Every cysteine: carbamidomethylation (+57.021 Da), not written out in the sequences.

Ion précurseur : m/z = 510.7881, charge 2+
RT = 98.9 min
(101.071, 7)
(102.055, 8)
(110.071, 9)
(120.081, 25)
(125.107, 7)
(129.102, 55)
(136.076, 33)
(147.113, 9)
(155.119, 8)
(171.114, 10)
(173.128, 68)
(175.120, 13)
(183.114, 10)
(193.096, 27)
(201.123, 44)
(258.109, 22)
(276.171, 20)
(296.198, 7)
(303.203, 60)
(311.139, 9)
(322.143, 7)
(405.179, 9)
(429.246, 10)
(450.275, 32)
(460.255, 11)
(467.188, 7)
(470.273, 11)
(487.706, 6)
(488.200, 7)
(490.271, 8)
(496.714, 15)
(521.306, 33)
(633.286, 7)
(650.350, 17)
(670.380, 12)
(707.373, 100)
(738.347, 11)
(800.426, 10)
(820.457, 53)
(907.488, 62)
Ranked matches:
1) LSLGEAFK[+27.9949]K | 90%
Chemical formula: C47H77N11O14
Precursor mass error: -3.4 ppm
Matched intensity: 71%
Bonds covered: 8 of 8
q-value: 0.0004
Protein: Cytochrome b-c1 complex subunit 1, mitochondrial (COR1, P07256)
Location: 401-409
Protein's organism: Saccharomyces cerevisiae
Measured neutral mass: 1019.562 Da
Residues whose order the peaks leave open: none
Marked peaks:
  147.113 y1
  303.203 y2
  450.275 y3
  521.306 y4
  650.350 y5
  707.373 y6
  820.457 y7
  907.488 y8
  201.123 b2
  129.102 y1-H2O
  183.114 b2-H2O
  296.198 b3-H2O
  173.128 a2
  171.114 internal-LG
  258.109 internal-GEA
  405.179 internal-GEAF
  102.055 immonium E
  120.081 immonium F

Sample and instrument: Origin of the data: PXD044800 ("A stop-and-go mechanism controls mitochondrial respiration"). Origin (species): Saccharomyces cerevisiae. Recorded for this sample: material: mitochondria. The sample was digested using trypsin. The measurements were made on Orbitrap Exploris 480.